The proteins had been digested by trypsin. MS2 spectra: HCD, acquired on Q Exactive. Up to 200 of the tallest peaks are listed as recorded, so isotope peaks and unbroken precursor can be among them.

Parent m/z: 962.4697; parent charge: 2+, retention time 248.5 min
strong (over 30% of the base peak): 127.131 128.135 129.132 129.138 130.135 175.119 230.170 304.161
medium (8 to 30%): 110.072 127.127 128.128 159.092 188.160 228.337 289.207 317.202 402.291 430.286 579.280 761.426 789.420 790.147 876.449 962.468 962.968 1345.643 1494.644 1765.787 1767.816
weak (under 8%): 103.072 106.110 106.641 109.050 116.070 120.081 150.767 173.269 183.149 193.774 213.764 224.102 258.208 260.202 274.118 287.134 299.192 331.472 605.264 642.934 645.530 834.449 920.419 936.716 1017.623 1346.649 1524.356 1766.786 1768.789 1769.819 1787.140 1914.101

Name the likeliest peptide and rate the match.
[TMT6plex]-SLC[Methylthio]PISWVSAWDER
P(correct): 0.99
Close rivals: none

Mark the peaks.
y_2	304.161
reporter ion	129.132
reporter ion	127.131
reporter ion	130.135
reporter ion	128.135
reporter ion	129.138
tag ion	230.170
y_1	175.119
Imm-W	159.092
b_1	317.202
reporter ion	128.128
precursor++	962.468
b_3	579.280
b_2	430.286
b_6	876.449
a_2	402.291
precursor++ M+1	962.968
y_11	1345.643
y_12	1494.644
a_1	289.207
a_5	761.426
b_5	789.420
reporter ion	127.127
y_4	605.264
internal SW	274.118
y_11 M+1	1346.649
y_2-NH3	287.134

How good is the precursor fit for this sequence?
m/z calculated: 962.4684. Resulting error: +1.4 ppm.